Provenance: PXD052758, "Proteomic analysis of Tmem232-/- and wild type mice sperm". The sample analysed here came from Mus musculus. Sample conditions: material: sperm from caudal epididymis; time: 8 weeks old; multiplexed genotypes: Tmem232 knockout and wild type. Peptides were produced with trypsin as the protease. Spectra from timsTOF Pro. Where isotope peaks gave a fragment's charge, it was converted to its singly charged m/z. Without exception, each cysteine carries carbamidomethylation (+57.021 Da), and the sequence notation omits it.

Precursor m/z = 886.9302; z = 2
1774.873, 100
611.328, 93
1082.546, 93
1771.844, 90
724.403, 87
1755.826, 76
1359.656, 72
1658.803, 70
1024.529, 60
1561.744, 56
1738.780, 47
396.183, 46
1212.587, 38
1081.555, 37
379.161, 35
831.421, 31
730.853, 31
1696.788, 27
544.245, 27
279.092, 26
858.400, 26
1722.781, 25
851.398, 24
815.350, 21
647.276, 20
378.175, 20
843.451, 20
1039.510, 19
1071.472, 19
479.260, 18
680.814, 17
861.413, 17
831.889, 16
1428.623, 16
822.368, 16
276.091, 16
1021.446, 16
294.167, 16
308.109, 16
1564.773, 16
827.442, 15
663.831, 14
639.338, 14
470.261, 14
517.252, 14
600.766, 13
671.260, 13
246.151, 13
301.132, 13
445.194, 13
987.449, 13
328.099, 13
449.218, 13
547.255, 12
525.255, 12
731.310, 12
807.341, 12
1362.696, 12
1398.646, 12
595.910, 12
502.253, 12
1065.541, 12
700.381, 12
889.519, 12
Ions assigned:
246.151: y2
611.328: y5
724.403: y6
1024.529: y8
1081.555: y9
1212.587: y10
1359.656: y11
730.853: y12^2+
1561.744: y13
1658.803: y14
1428.623: b12
396.183: b4-H2O
544.245: b5-NH3
731.310: b7-H2O
479.260: internal LHEV
Candidate peptides: {"NPTTFMGHYLHEVAR": "99%"}
Modifications: none; Molecular formula: C79H117N23O22S; Matched intensity: 37%; Protein match: Albumin (Alb, P07724); Taxon: Mus musculus; Neutral mass: 1771.846 Da; Cleavage: one end was not made by the enzyme; Stretches of unproven order: H8-Y9, H11-E12, A14-R15